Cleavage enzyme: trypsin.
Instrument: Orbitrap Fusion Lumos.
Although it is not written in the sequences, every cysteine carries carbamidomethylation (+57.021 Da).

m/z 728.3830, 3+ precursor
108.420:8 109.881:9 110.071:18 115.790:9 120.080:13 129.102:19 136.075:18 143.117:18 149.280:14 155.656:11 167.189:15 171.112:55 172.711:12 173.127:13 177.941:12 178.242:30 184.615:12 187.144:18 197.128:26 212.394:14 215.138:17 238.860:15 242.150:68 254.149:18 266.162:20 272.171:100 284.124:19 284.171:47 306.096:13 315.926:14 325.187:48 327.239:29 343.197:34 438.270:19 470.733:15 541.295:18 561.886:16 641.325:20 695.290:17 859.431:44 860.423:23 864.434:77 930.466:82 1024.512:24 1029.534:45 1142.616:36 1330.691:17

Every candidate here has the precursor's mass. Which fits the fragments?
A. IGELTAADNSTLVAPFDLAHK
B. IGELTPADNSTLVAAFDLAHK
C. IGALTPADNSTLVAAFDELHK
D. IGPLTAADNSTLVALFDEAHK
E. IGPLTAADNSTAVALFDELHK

C
Ion types: b and y; matched: 2 for A, 2 for B, 10 for C, 7 for D and 5 for E.

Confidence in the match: 0.95
Fragment matches:
284.17: y2
641.33: y5
859.43: y7
930.47: y8
1029.53: y9
1142.62: y10
1330.69: y12
864.43: y16^2
171.11: b2
242.15: b3
129.10: y1-H2O
266.16: y2-H2O
438.27: b5-H2O
143.12: a2
187.14: int. LT-CO
197.13: int. LT-H2O
215.14: int. LT
284.12: int. PAD
343.20: int. GALT
110.07: Imm-H
120.08: Imm-F